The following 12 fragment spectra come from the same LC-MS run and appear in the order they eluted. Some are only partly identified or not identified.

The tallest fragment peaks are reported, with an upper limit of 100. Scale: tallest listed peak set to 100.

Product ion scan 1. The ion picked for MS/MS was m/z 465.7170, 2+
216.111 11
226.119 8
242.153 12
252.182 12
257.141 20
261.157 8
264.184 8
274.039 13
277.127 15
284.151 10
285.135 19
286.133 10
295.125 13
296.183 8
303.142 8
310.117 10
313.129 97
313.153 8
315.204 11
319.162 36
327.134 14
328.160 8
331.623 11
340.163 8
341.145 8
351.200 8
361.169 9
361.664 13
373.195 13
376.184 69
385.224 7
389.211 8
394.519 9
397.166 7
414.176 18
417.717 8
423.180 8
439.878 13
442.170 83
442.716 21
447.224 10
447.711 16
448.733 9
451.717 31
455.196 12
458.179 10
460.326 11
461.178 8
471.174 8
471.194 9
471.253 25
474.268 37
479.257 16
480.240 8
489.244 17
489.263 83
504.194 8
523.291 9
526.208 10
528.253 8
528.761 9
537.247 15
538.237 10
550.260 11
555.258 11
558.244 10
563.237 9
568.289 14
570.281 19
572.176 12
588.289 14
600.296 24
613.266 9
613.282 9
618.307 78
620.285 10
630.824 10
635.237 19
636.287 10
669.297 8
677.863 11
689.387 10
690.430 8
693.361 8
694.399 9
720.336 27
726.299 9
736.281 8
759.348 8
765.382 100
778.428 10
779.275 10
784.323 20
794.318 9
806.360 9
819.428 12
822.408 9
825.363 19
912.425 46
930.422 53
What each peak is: 765.382 -> y7+, 313.129 -> b2+, 442.170 -> b3+, 489.263 -> y5+, 618.307 -> y6+, 376.184 -> y4+, 319.162 -> y3+, 471.253 -> y5-H2O+, 600.296 -> y6-H2O+, 784.323 -> b7+, 285.135 -> a2+, 414.176 -> a3+, 537.247 -> b4-H2O+, 555.258 -> b4+, 447.224 -> internal-FELG, 669.297 -> b6+
Assignment: [+27.9949]-HFELGGDK
Reliability: probable
Modifications: formylation on the N-terminus
Precursor mass error: -5.2 ppm

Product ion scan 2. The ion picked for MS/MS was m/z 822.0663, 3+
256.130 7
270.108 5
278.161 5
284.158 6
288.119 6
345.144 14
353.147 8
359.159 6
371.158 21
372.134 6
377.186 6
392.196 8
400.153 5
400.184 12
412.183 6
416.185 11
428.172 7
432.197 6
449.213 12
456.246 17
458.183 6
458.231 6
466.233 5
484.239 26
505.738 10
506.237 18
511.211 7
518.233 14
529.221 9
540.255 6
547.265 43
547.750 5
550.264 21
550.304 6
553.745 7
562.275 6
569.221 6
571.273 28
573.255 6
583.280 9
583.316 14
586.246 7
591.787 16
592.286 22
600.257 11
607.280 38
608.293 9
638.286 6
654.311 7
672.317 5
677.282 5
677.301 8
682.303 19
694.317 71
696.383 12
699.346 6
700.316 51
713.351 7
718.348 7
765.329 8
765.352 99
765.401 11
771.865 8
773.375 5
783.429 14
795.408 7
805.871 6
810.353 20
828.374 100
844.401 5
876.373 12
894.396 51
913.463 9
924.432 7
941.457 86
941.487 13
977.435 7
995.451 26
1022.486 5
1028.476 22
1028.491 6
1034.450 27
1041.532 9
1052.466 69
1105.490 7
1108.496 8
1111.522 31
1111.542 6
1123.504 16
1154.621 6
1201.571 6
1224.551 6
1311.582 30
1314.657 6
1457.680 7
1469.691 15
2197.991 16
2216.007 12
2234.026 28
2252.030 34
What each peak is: 765.352 -> y8+, 941.457 -> y19++, 694.317 -> y7+, 1052.466 -> y11+, 894.396 -> y9+, 607.280 -> y6+, 2252.030 -> y23+, 1311.582 -> y14+, 571.273 -> internal-P[+15.9949]AADLS, 2234.026 -> y23-H2O+, 1034.450 -> y11-H2O+, 484.239 -> internal-P[+15.9949]AADL, 995.451 -> y10+, 371.158 -> internal-P[+15.9949]AAD, 550.264 -> y5+, 1123.504 -> y12+, 783.429 -> b8+, 583.316 -> b6+, 876.373 -> y9-H2O+, 696.383 -> b7+, 449.213 -> y4+, 765.401 -> b8-H2O+, 392.196 -> y3+, 677.301 -> y7-NH3+, 977.435 -> y10-H2O+, 256.130 -> internal-P[+15.9949]AA, 553.745 -> y12-NH3++, 1105.490 -> y12-H2O+, 1224.551 -> y13+, 432.197 -> y4-NH3+, 288.119 -> internal-GTE, 270.108 -> internal-GTE-H2O
Assignment: VIP[+15.9949]AADLSEQISTAGTEASGTGNMK
Reliability: favoured

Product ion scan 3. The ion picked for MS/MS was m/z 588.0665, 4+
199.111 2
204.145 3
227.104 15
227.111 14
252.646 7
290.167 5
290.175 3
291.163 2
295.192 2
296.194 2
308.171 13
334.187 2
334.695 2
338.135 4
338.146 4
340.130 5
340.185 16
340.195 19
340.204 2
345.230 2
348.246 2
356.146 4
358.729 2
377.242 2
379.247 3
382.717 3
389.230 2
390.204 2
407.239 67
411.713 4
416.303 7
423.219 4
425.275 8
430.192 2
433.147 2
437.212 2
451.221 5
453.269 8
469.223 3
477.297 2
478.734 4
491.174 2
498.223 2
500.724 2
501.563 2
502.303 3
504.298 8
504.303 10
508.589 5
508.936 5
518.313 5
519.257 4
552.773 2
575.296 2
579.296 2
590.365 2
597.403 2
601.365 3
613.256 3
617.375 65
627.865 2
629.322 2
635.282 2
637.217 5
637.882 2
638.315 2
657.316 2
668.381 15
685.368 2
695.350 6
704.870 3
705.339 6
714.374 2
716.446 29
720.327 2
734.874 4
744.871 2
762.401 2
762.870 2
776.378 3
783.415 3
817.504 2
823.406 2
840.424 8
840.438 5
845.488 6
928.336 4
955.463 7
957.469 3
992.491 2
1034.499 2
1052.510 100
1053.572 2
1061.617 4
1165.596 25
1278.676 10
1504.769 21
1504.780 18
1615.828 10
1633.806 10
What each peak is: 1052.510 -> y9+, 407.239 -> b4+, 617.375 -> b6+, 716.446 -> b7+, 1165.596 -> y10+, 1504.780 -> y13+, 340.185 -> internal-PEI, 668.381 -> y5+, 227.104 -> internal-EP, 308.171 -> b3+, 1615.828 -> y14-H2O+, 1278.676 -> y11+, 1633.806 -> y14+, 504.298 -> b5+, 453.269 -> internal-PEIL, 416.303 -> y3+, 252.646 -> b5++, 955.463 -> y8+, 695.350 -> y12-H2O++, 845.488 -> b8+, 637.217 -> internal-PDGDHD, 840.438 -> y7+, 411.713 -> y7-H2O++, 356.146 -> internal-EPE, 338.135 -> internal-EPE-H2O, 379.247 -> a4+, 783.415 -> y6+, 469.223 -> y8-H2O++, 358.729 -> b7++, 389.230 -> b4-H2O+, 1053.572 -> b10-H2O+, 823.406 -> y7-NH3+, 1034.499 -> y9-H2O+, 334.695 -> y5++
Assignment: HGIVPIVEPEILPDGDHDLKR
Reliability: secure
Modifications: none
Precursor mass error: -5.1 ppm

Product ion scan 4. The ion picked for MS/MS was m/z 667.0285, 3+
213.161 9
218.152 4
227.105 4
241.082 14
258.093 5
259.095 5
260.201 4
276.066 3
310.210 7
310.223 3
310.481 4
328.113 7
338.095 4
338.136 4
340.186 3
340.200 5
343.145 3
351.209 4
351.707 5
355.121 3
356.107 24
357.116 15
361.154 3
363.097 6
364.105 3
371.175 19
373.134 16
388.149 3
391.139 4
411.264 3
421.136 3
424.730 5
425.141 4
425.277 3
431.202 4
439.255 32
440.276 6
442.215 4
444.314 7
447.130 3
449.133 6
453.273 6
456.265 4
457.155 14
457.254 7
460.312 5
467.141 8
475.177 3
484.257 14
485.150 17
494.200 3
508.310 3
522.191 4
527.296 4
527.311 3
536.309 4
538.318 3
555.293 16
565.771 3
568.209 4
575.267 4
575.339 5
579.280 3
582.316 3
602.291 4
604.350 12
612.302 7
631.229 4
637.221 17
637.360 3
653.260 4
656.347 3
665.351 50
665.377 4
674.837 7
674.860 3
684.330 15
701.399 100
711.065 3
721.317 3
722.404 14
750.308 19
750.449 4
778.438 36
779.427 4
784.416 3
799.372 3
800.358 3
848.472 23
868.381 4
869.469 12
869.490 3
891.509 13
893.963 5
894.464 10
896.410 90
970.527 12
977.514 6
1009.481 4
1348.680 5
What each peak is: 896.410 -> y8+, 684.330 -> y6+, 894.464 -> y16++ iso1, 213.161 -> b2+, 674.837 -> y12++, 310.210 -> b3+, 1348.680 -> y12+, 893.963 -> y16++, 1009.481 -> y9+, 260.201 -> y2+, 799.372 -> y7+
Assignment: LVPIVEPEILPDGDHDLK
Reliability: uncertain
Lower-ranked matches: IVPIVEPEILPDGDHDLK (uncertain)
I/L variants: identical fragment masses.

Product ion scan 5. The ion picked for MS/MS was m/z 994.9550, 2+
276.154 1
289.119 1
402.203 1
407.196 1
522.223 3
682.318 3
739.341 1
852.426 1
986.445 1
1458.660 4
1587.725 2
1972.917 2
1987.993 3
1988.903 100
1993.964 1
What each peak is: 1988.903 -> precursor+, 1458.660 -> y12+, 522.223 -> y4+, 1587.725 -> y13+, 407.196 -> y3+, 986.445 -> precursor-NH3++, 402.203 -> b3+, 289.119 -> b2+, 276.154 -> y2+
Assignment: [+27.9949]-YPIEHGIITNWDDMEK
Reliability: uncertain

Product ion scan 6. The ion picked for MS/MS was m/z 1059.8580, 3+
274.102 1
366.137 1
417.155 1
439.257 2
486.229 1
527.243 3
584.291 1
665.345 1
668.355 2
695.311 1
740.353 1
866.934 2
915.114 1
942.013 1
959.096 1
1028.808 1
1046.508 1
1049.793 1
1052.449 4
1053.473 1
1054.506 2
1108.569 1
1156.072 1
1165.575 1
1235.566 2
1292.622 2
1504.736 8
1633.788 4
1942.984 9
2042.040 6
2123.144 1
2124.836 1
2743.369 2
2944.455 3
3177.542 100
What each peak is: 3177.542 -> precursor+, 1942.984 -> y17+, 1504.736 -> y13+, 2042.040 -> y18+, 1633.788 -> y14+, 1235.566 -> b11+, 866.934 -> y15++, 2743.369 -> y24+, 1165.575 -> y10+
Assignment: YASIC[+57.0215]QQN[+0.9840]GIVPIVEPEILPDGDHDLKR
Reliability: uncertain
Lower-ranked matches: YASIC[+57.0215]Q[+0.9840]QNGIVPIVEPEILPDGDHDLKR (outside chance); YASIC[+57.0215]QQ[+0.9840]NGIVPIVEPEILPDGDHDLKR (outside chance)
Localization is not certain.

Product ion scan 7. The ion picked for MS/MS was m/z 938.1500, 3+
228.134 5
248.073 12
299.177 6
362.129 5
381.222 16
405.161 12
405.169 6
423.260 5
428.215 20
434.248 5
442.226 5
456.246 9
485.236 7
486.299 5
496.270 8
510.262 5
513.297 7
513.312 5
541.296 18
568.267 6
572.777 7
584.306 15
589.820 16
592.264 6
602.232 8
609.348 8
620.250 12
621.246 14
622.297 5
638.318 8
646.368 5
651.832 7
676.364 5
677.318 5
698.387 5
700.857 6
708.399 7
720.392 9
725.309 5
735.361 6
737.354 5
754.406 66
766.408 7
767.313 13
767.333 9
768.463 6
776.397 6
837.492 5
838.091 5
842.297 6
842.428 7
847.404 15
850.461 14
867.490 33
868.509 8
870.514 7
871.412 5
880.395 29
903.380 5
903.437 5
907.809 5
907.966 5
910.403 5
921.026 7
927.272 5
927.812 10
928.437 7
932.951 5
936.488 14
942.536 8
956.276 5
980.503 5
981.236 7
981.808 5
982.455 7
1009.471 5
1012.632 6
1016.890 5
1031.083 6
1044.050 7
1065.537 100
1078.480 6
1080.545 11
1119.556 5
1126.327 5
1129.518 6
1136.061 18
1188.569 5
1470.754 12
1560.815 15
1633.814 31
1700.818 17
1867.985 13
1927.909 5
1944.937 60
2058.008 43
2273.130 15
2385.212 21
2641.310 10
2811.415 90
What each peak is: 1065.537 -> y9+, 2811.415 -> precursor+, 754.406 -> b8+, 1944.937 -> y16+, 2058.008 -> y17+, 867.490 -> b9+, 1633.814 -> b15+, 428.215 -> b5+, 1136.061 -> y19++, 541.296 -> b6+, 1700.818 -> y14+, 589.820 -> y10++, 381.222 -> y3+, 850.461 -> b9-NH3+, 767.313 -> internal-PFC[+57.0215]SQF, 405.161 -> internal-PFC[+57.0215], 620.250 -> internal-PFC[+57.0215]SQ, 2641.310 -> y23+, 456.246 -> internal-ELNV, 638.318 -> b7-NH3+, 708.399 -> y6+, 299.177 -> b4+, 1927.909 -> y16-NH3+, 228.134 -> b3+
Assignment: AVGAELNVLPFC[+57.0215]SQFIPMEVIDHPK isolated at M+1
Reliability: secure
Modifications: carbamidomethylation on C12

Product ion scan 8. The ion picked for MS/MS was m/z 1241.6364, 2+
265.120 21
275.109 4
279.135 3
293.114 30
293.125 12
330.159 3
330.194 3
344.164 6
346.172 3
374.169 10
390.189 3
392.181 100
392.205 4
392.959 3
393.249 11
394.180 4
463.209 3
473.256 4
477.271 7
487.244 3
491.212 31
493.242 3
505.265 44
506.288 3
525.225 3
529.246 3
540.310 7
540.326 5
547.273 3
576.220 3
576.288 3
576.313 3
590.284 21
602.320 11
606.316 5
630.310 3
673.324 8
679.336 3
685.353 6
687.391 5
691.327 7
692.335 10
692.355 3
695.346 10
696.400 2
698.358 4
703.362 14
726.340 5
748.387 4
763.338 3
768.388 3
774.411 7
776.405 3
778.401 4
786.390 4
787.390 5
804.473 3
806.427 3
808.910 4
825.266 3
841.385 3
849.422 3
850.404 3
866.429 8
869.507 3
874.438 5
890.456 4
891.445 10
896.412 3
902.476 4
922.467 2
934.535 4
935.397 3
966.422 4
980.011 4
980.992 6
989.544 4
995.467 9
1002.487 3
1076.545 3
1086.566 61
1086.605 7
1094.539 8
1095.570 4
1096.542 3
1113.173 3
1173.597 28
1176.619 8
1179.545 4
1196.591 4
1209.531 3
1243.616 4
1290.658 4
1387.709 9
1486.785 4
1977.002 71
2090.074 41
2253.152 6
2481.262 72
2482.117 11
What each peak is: 392.181 -> b3+, 2481.262 -> precursor+, 1977.002 -> y17+, 505.265 -> b4+, 2090.074 -> y18+, 1173.597 -> b10+, 703.362 -> b6+, 602.320 -> b5+, 374.169 -> b3-H2O+, 477.271 -> a4+, 2253.152 -> y19+, 685.353 -> b6-H2O+, 606.316 -> y5-NH3+, 1290.658 -> y11-H2O+, 980.011 -> y17-H2O++, 808.910 -> b14++, 487.244 -> b4-H2O+
Assignment: DLYLPTIEDIKDEANKFTIDK isolated at M+1
Reliability: favoured

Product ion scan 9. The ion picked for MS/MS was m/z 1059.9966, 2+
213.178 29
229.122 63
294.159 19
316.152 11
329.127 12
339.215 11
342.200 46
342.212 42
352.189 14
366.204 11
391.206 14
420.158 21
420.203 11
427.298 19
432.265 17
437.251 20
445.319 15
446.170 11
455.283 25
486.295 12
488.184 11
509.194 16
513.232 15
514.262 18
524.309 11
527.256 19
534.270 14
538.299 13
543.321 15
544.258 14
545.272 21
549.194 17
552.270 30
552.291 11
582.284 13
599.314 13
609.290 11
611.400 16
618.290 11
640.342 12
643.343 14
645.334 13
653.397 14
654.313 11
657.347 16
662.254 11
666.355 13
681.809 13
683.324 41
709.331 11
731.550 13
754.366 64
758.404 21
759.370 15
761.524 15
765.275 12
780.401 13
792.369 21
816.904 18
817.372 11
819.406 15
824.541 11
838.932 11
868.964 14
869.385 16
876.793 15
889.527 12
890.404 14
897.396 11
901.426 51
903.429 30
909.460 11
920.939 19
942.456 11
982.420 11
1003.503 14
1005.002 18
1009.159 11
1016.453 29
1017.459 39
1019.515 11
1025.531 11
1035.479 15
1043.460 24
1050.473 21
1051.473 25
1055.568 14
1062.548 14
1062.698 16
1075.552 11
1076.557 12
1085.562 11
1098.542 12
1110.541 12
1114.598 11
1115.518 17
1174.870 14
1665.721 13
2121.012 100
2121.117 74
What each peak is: 754.366 -> y6+, 229.122 -> b2+, 901.426 -> y7+, 342.200 -> b3+, 683.324 -> y5+, 1017.459 -> y8+ iso1, 552.270 -> y4+, 1016.453 -> y8+, 455.283 -> b4+, 1050.473 -> precursor-H2O++, 758.404 -> b7+, 437.251 -> y3+, 1115.518 -> y9+, 657.347 -> b6+, 534.270 -> y4-H2O+, 316.152 -> internal-LSD, 524.309 -> b5-H2O+
Assignment: LDLLSDTNMVDFAMDVYR isolated at M+1
Reliability: probable
Modifications: none

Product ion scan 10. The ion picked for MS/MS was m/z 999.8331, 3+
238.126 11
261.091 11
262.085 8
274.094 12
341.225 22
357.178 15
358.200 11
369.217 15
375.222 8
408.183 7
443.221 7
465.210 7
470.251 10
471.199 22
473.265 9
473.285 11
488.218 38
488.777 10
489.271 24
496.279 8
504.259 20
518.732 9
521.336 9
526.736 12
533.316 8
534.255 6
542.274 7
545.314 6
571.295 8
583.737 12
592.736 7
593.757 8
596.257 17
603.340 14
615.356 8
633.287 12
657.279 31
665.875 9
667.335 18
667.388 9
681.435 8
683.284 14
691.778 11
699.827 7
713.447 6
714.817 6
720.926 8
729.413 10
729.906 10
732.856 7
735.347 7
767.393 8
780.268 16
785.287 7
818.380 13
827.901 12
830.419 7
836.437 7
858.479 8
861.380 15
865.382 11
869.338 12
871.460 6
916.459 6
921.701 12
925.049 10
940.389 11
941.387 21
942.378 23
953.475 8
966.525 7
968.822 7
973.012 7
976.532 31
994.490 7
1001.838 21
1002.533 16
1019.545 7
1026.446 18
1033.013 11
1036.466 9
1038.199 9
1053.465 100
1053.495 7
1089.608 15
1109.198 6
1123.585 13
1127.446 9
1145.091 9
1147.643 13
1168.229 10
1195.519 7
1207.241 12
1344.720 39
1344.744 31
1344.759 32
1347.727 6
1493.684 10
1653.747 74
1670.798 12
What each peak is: 1053.465 -> b10+, 1653.747 -> b15+, 488.218 -> internal-MELN, 657.279 -> b12++, 976.532 -> y8+, 1344.744 -> y12+, 504.259 -> y4+, 667.335 -> y5+, 596.257 -> b5+, 1089.608 -> y9+, 357.178 -> internal-ELN, 683.284 -> b6+, 818.380 -> b15-H2O++, 869.338 -> b8+, 940.389 -> b9+, 358.200 -> y3-NH3+, 729.413 -> y13++, 488.777 -> y8++, 375.222 -> y3+, 973.012 -> y17++, 465.210 -> b4+, 545.314 -> y9++
Assignment: H[+15.9949]LE[-18.0106]SMSDAAIMELNLPTGIPIVYELDK
Reliability: outside chance
Lower-ranked matches: HLES[-18.0106]M[+15.9949]SDAAIMELNLPTGIPIVYELDK (outside chance); HLESM[+15.9949]SD[-18.0106]AAIMELNLPTGIPIVYELDK (outside chance); HLE[-18.0106]SM[+15.9949]SDAAIMELNLPTGIPIVYELDK (outside chance)
Localization is not certain.

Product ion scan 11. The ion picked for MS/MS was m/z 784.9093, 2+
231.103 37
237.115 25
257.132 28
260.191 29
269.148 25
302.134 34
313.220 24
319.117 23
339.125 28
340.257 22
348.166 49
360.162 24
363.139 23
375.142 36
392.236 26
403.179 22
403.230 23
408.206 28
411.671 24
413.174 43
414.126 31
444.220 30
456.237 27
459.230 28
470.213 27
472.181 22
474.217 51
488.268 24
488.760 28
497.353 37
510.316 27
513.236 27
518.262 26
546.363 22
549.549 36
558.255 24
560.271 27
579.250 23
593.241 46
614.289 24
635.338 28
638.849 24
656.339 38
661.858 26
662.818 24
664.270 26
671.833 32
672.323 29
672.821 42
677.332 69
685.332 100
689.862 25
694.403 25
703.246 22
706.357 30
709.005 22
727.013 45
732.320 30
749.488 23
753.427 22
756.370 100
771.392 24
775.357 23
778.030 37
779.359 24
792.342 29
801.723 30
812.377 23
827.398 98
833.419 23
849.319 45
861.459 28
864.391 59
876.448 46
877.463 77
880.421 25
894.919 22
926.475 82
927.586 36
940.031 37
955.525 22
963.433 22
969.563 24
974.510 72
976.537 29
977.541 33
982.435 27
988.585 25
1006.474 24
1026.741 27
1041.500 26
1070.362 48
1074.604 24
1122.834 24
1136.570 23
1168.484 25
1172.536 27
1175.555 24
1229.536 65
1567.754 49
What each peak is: 685.332 -> y5+, 756.370 -> y6+, 827.398 -> y7+, 926.475 -> y8+, 1229.536 -> y11+, 671.833 -> y12++, 1172.536 -> y10+, 510.316 -> b5-H2O+, 1041.500 -> y9+, 662.818 -> y12-H2O++, 340.257 -> b3+
Assignment: IIIGMDVAAS[+27.9949]EFFK
Reliability: probable
Modifications: formylation on S10
Precursor mass error: +5.4 ppm

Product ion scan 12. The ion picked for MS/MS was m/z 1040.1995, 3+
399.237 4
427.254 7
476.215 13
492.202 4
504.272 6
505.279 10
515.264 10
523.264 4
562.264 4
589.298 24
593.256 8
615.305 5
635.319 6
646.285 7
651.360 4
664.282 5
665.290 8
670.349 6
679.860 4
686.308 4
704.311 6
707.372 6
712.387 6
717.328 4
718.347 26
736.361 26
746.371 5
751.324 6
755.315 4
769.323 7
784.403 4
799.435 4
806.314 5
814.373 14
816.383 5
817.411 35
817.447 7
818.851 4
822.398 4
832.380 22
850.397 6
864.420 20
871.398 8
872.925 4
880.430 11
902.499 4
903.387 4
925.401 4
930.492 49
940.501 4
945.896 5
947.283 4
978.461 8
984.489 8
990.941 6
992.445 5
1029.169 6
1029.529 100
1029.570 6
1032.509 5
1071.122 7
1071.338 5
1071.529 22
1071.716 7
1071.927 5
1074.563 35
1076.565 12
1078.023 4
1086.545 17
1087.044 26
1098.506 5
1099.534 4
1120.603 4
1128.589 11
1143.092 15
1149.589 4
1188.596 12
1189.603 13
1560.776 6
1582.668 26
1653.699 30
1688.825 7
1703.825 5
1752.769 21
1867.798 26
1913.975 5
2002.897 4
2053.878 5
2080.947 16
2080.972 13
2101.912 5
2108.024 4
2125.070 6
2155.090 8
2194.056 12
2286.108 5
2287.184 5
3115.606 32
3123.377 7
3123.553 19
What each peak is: 930.492 -> b9+, 817.411 -> b8+, 1074.563 -> y9+, 718.347 -> b7+, 736.361 -> y6+, 589.298 -> b6+, 864.420 -> y7+, 476.215 -> b5+, 1189.603 -> y10+ iso1, 1188.596 -> y10+, 880.430 -> y16++, 505.279 -> y4+ iso1, 1688.825 -> y15+, 635.319 -> y5+, 504.272 -> y4+, 679.860 -> y12++, 902.499 -> a9+
Assignment: AFADALEVIPM[+15.9949]ALAENSGLNPIQTMTEVR isolated at M+1
Reliability: uncertain
Lower-ranked matches: AFADALEVIPM[+15.9949]ALAENSGLN[+0.9840]PIQTMTEVR (outside chance); AFADALEVIP[+15.9949]MALAENSGLNPIQTMTEVR isolated at M+1 (outside chance); AFADALEVIPM[+15.9949]ALAEN[+0.9840]SGLNPIQTMTEVR (outside chance)

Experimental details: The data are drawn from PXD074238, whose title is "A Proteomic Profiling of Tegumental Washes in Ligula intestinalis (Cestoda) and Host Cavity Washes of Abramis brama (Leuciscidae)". The study characterises the host–parasite interface between Ligula intestinalis plerocercoids and their fish host, the common bream. Proteomes of tegumental washes from the parasite surface and of body cavity washes from infected and uninfected bream were compared, with each sample run in duplicate. The protease here was trypsin. Mass spectrometer used: timsTOF Pro.